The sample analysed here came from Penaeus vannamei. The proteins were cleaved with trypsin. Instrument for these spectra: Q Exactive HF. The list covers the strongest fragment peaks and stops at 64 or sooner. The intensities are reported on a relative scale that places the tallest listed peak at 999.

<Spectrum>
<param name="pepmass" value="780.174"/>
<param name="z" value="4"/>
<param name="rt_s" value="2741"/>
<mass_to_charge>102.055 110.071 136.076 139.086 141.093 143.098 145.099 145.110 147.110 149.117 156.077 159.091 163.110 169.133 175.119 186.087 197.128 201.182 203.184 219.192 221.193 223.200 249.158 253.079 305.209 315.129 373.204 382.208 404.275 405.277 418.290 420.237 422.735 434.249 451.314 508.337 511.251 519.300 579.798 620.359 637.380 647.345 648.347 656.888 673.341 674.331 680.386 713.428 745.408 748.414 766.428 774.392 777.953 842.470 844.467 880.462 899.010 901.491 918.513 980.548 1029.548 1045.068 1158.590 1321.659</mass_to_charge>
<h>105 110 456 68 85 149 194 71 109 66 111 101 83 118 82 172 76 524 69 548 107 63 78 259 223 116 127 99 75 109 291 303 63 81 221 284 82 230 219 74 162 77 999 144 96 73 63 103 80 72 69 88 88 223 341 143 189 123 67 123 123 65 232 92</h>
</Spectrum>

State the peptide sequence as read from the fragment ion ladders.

The precursor appears at m/z 780.174 with charge 4+; its neutral mass is 3116.667 Da.

We read the y series from the C-terminus, starting from water plus a proton (19.018):
y1 451.314: +432.296 = K(+304.21)
y2 508.337: +57.023 = G
y3 637.380: +129.043 = E
y4 766.428: +129.048 = E
y5 880.462: +114.034 = N
What remains between the final y ion and the whole peptide (MH+)? 2237.21 = residues not identified by this step

Stepping through the b ions from the N-terminus, beginning from a proton (1.007):
b1 420.237: +419.230 = D with the terminal +304.21
b2 519.300: +99.063 = V
b3 648.347: +129.047 = E
b4 745.408: +97.061 = P
b5 844.467: +99.059 = V
b6 901.491: +57.024 = G
b7 1029.548: +128.057 = Q
b8 1158.590: +129.042 = E
b9 1321.659: +163.069 = Y

Given the precursor mass, the b ion at 1321.659 and the y ion at 880.462 break bonds that are 916.56 apart: residues not identified by this step

So far the sequence reads [iTRAQ8plex]-DVEPVGQEY[gap 916.56]NEEGK[iTRAQ8plex], with masses in place of the unread parts.

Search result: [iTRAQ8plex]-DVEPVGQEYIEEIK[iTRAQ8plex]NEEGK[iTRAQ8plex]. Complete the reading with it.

The gap of 916.56 is IEEIK[iTRAQ8plex], calculated 916.554.
The whole peptide comes to 3116.665 Da, against 3116.667 measured.

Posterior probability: 99%
Marked peaks: {"102.055": "imm E", "136.076": "imm Y", "169.133": "int. PV-CO", "186.087": "int. GQ", "197.128": "int. PV", "315.129": "int. GQE", "382.208": "int. PVGQ", "420.237": "b1", "451.314": "y1", "508.337": "y2", "511.251": "int. PVGQE", "519.300": "b2", "620.359": "a3", "637.380": "y3", "648.347": "b3", "656.888": "y6++", "713.428": "y7++", "745.408": "b4", "748.414": "y4-H2O", "766.428": "y4", "777.953": "y8++", "842.470": "y9++", "844.467": "b5", "880.462": "y5", "899.010": "y10++", "901.491": "b6", "980.548": "y11++", "1029.548": "b7", "1045.068": "y12++", "1158.590": "b8", "1321.659": "b9"}